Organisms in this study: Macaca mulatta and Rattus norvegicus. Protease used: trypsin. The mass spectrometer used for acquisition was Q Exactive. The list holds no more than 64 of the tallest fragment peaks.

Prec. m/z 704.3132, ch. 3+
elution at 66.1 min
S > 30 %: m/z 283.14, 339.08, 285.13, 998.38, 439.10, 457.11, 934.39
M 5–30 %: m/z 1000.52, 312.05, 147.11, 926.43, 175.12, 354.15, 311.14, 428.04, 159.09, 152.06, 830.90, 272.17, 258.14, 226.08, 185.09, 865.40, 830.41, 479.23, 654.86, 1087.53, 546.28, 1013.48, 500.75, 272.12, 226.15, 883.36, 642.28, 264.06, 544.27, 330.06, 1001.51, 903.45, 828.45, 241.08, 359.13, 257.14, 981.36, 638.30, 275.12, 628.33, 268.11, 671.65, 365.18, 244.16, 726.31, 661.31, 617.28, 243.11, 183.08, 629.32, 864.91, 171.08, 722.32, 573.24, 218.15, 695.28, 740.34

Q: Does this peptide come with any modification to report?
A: Yes, this peptide has phosphorylation on S3.

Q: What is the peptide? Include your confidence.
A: FHS[+79.9663]PSTTWSPNKDAAQEK [confident]

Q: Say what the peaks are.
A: 147.11 [y1 +K]; 546.28 [y5]; 661.31 [y6 +D]; 903.45 [y8 +NK]; 1000.52 [y9 +P]; 500.75 [y9^2]; 1087.53 [y10 +S]; 544.27 [y10^2]; 830.41 [y15^2]; 285.13 [b2 +FH]; 258.14 [y2-18]; 864.91 [y16-98^2]; 354.15 [b3-98]; 740.34 [b7-98]; 926.43 [b8-98]; 257.14 [a2]; 671.65 [prec-98^3]; 159.09 [imm(W)]